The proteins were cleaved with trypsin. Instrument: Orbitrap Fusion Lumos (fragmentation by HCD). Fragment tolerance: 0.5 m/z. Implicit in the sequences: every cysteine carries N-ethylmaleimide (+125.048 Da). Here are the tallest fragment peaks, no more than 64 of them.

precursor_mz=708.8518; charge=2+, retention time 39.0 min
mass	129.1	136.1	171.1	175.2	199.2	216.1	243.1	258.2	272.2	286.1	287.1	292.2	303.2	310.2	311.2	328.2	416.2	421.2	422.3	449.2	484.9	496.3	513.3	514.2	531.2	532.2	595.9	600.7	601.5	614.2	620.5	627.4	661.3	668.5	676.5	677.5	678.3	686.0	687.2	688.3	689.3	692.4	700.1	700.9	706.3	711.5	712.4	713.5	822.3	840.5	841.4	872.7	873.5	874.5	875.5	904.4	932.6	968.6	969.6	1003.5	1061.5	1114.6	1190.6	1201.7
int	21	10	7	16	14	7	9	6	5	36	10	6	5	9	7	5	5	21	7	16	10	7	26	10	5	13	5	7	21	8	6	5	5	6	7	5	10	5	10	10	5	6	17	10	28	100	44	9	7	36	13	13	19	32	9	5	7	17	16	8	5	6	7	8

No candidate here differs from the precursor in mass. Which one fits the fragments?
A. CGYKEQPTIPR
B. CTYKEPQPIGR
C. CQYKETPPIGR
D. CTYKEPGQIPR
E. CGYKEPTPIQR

It's E: CGYKEPTPIQR. The matched b and y ions number 11 for A, 2 for B, 3 for C, 5 for D and 15 for E.

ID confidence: 99%
Identified fragments: 136.1 is imm(Y) | 175.2 is y1 | 258.2 is a2 | 286.1 is b2 | 303.2 is y2 | 416.2 is y3 | 421.2 is a3 | 449.2 is b3 | 484.9 is y8++ | 496.3 is y4-NH3 | 513.3 is y4 | 514.2 is y4 M+1 | 700.1 is p-H2O++ | 706.3 is b5 | 711.5 is y6 | 712.4 is y6 M+1 | 840.5 is y7 | 841.4 is y7 M+1 | 904.4 is b7 | 968.6 is y8